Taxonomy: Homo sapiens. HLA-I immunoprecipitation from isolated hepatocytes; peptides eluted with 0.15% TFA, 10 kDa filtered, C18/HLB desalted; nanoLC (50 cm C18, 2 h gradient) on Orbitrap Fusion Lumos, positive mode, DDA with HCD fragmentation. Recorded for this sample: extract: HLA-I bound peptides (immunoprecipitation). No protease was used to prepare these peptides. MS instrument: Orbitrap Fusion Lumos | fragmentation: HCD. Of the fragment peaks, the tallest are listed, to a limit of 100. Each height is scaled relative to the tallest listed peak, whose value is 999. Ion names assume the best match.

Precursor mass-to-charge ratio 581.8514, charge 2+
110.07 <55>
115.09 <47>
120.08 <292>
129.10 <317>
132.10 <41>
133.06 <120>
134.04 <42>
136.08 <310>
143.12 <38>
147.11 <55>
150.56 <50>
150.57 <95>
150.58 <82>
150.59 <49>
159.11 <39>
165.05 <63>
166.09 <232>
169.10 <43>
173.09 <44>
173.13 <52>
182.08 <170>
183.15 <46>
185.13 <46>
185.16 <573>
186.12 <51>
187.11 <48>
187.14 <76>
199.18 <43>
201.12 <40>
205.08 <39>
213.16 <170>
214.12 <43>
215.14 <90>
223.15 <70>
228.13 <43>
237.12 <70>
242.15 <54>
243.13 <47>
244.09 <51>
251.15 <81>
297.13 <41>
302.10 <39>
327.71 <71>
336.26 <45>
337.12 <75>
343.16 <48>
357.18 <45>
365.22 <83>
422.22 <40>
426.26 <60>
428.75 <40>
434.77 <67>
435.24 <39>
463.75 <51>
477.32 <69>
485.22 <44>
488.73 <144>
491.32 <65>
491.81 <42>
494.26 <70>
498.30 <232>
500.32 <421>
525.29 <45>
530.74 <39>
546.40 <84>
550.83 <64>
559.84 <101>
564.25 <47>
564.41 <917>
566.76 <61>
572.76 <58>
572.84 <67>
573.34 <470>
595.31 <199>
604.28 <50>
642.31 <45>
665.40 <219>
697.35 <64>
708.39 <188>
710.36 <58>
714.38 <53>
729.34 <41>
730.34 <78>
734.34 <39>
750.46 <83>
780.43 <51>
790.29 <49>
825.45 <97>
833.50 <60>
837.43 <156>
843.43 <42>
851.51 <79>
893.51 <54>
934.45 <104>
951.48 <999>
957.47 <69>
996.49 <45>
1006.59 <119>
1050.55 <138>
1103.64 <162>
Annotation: 136.08 (imm. Y), 182.08 (y1+), 327.71 (b5++), 426.26 (b7-NH3++), 434.77 (b7++), 491.32 (b8++), 498.30 (b4+), 572.84 (precursor-H2O++), 573.34 (precursor-NH3++), 665.40 (y5+), 750.46 (b6-NH3+), 780.43 (y6+), 851.51 (b7-NH3+), 893.51 (y7+), 1006.59 (y8+)
Interpretation: RLIDRITLY
Estimated probability: 99%
Other candidates: none found
Modified residues: none
Protein match: Nesprin-1 (SYNE1, Q8NF91)
Protein's organism: Homo sapiens